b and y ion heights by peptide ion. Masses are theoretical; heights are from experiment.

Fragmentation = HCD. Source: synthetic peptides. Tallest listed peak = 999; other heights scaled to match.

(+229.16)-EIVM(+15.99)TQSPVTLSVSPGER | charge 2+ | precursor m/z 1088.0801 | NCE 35
175.119;240 (y1)
304.162;10 (y2)
359.213;999 (b1)
361.183;10 (y3)
458.236;330 (y4)
472.297;919 (b2)
545.268;210 (y5)
571.365;689 (b3)
644.336;80 (y6)
718.401;120 (b4)
731.368;190 (y7)
819.448;60 (b5)
844.452;120 (y8)
945.500;140 (y9)
947.507;100 (b6)
1034.539;170 (b7)
1044.568;40 (y10)
1141.621;529 (y11)
1228.653;340 (y12)
1230.660;30 (b9)
1331.708;20 (b10)
1356.712;310 (y13)
1457.759;310 (y14)
1604.795;30 (y15)
1703.863;30 (y16)
1816.947;20 (y17)

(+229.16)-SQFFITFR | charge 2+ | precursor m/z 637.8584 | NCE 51
175.119;500 (y1)
317.202;390 (b1)
322.187;80 (y2)
445.261;999 (b2)
536.319;30 (y4)
592.329;529 (b3)
683.388;20 (y5)
739.398;120 (b4)
830.456;10 (y6)

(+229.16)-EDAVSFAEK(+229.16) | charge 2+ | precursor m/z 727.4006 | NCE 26
359.213;260 (b1)
376.276;490 (y1)
474.240;999 (b2)
505.318;220 (y2)
545.277;350 (b3)
576.355;300 (y3)
644.345;569 (b4)
723.424;220 (y4)
731.377;230 (b5)
810.456;739 (y5)
878.446;150 (b6)
909.524;230 (y6)
949.483;210 (b7)
980.561;729 (y7)
1078.525;380 (b8)
1095.588;250 (y8)

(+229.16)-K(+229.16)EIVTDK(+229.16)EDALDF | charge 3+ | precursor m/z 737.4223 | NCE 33
166.086;258 (y1)
281.113;258 (y2)
294.218;97 (b1++)
358.739;999 (b2++)
415.281;676 (b3++)
464.815;548 (b4++)
515.339;161 (b5++)
572.853;773 (b6++)
587.428;64 (b1)
716.471;97 (b2)
751.482;64 (b7++)
816.003;64 (b8++)
829.555;64 (b3)
873.516;451 (b9++)
909.035;258 (b10++)
928.623;64 (b4)
965.577;97 (b11++)
1023.090;161 (b12++)
1066.562;161 (y7)
1144.698;97 (b6)
1181.589;32 (y8)
1282.636;97 (y9)
1381.705;32 (y10)

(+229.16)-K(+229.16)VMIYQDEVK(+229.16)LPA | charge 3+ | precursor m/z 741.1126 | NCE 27
187.108;587 (y2)
300.192;176 (y3)
343.752;118 (b2++)
409.272;470 (b3++)
465.814;646 (b4++)
547.346;646 (b5++)
611.375;705 (b6++)
657.450;470 (y4)
668.889;999 (b7++)
733.410;881 (b8++)
756.518;294 (y5)
782.944;529 (b9++)
817.537;59 (b3)
885.561;235 (y6)
930.621;118 (b4)
961.573;352 (b10++)
1000.588;294 (y7)
1018.115;587 (b11++)
1093.684;118 (b5)
1128.646;118 (y8)
1291.710;118 (y9)

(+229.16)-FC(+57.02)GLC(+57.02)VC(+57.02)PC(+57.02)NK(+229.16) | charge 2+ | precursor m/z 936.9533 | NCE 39
376.276;609 (y1)
377.239;400 (b1)
490.319;270 (y2)
537.269;290 (b2)
594.291;360 (b3)
650.349;90 (y3)
707.375;380 (b4)
747.402;999 (y4)
867.405;699 (b5)
907.433;430 (y5)
966.474;250 (b6)
1006.501;110 (y6)
1126.505;270 (b7)
1166.532;80 (y7)